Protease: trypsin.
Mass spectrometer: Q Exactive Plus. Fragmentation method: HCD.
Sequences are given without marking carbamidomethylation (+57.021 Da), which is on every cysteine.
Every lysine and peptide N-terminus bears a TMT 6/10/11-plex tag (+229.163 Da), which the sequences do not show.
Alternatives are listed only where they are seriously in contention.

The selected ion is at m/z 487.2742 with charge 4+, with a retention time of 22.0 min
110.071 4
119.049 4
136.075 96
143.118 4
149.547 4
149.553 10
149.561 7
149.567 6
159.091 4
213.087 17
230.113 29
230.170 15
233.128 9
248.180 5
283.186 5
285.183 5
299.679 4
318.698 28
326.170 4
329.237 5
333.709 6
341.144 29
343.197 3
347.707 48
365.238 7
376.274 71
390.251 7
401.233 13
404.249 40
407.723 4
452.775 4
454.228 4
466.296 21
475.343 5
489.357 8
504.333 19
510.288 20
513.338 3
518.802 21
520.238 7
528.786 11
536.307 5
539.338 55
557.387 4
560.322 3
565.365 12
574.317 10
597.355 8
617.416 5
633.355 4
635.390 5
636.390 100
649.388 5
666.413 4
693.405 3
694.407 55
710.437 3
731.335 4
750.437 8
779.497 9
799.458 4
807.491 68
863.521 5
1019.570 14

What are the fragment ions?
- 376.274: y1
- 539.338: y2
- 636.390: y3
- 318.698: y3++
- 799.458: y4
- 329.237: b1
- 466.296: b2
- 565.365: b3
- 283.186: b3++
- 694.407: b4
- 347.707: b4++
- 807.491: b5
- 404.249: b5++
- 452.775: b6++
- 1019.570: b7
- 510.288: b7++
- 574.317: b8++
- 666.413: a4
- 779.497: a5
- 213.087: PD internal
- 326.170: LPD internal
- 341.144: PDQ internal
- 454.228: LPDQ internal
- 110.071: Imm-H
- 136.075: Imm-Y
- 230.170: cleaved tag

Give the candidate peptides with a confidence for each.
VHVELPDQYPYK (prob. 99%)

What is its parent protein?
Putative ubiquitin carrier protein (CTHT_0040610, G0SA11, Chaetomium thermophilum), residues 52 to 63.

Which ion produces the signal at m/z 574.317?
m/z 574.317 is b8++: the first 8 residues (VHVELPDQ), charge 2+.